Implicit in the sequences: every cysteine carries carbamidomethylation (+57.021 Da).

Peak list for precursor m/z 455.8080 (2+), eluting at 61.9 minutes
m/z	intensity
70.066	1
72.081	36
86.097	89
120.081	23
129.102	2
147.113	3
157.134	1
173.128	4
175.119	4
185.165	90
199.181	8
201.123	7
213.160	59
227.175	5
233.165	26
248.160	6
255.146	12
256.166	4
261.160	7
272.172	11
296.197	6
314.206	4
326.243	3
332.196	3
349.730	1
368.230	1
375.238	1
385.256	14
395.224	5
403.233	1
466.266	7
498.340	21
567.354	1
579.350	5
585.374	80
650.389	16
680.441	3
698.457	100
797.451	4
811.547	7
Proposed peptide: VLLSILPR (0.99)
Chemical formula: C43H79N11O10; Calculated mass: 909.6011 Da; Precursor mass error: +0.3 ppm; Bonds covered: 7 of 7; Organism: Sordaria macrospora
Annotated peaks: 70.066 (P immonium) | 72.081 (V immonium) | 86.097 (L/I immonium) | 173.128 (internal-LS-CO) | 175.119 (y1+) | 185.165 (a2+) | 199.181 (internal-LL-CO) | 201.123 (internal-LS) | 213.160 (b2+) | 227.175 (internal-LL) | 255.146 (y2-NH3+) | 272.172 (y2+) | 296.197 (internal-LLS-H2O) | 314.206 (internal-LLS) | 326.243 (b3+) | 349.730 (y6++) | 368.230 (y3-NH3+) | 385.256 (y3+) | 498.340 (y4+) | 585.374 (y5+) | 680.441 (y6-H2O+) | 698.457 (y6+) | 811.547 (y7+)
Likely co-fragmented peptide: LFAIAFTK/2 at m/z 455.77, with 147.113 (y1+) | 248.160 (y2+) | 261.160 (b2+) | 332.196 (b3+) | 466.266 (y4+) | 579.350 (y5+) | 650.389 (y6+) | 797.451 (y7+)

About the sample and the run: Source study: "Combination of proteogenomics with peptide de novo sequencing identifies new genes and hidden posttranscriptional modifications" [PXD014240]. Biological source: Sordaria macrospora. Conditions of this sample: strain: R19027 (wild type); genotype: wild type; genome: PRJNA391581; material: mycelium; time: 7 days; medium: BMM liquid medium; method: trypsin digestion, pH 8. Proteins were cut into peptides with trypsin.